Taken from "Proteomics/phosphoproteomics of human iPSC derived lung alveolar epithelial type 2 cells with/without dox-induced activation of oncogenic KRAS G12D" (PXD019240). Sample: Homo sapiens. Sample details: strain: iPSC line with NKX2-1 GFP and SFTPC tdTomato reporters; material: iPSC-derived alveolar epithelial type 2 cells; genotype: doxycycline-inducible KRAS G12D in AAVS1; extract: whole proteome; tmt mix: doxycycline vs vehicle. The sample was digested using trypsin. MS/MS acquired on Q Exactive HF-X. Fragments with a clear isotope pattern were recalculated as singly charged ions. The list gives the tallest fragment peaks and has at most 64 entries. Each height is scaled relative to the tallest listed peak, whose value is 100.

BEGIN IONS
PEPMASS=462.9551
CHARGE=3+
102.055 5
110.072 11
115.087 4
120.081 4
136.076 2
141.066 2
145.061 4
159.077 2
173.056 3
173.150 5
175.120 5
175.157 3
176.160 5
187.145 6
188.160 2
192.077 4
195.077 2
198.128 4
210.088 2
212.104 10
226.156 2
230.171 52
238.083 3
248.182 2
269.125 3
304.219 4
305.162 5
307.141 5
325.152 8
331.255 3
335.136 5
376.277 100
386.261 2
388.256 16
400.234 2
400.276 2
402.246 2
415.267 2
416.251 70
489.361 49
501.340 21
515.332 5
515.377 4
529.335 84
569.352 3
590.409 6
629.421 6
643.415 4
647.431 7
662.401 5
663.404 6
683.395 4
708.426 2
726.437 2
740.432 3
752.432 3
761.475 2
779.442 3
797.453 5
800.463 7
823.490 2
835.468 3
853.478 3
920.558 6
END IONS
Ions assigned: y1+ (376.28), y2+ (489.36), y3+ (590.41), y4+ (647.43), y5+ (761.48), b1+ (416.25), b2+ (529.34), b4+ (740.43), b5+ (797.45), y4-H2O+ (629.42), b5-H2O+ (779.44), a1+ (388.26), a2+ (501.34), internal GT-H2O (141.07), internal GT (159.08), internal PN (212.10), internal PNG (269.13), tag ion (230.17)
Candidate sequences: {"[TMT6plex]-WLPNGTLK[TMT6plex]": 0.99}
Mods: a TMT 6/10/11-plex tag on the N-terminus and a TMT 6/10/11-plex tag on K8; Calculated mass: 1385.8437 Da; Mass error: -0.1 ppm; Bond coverage: 7 of 7; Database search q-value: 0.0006; Observed mass: 1385.843 Da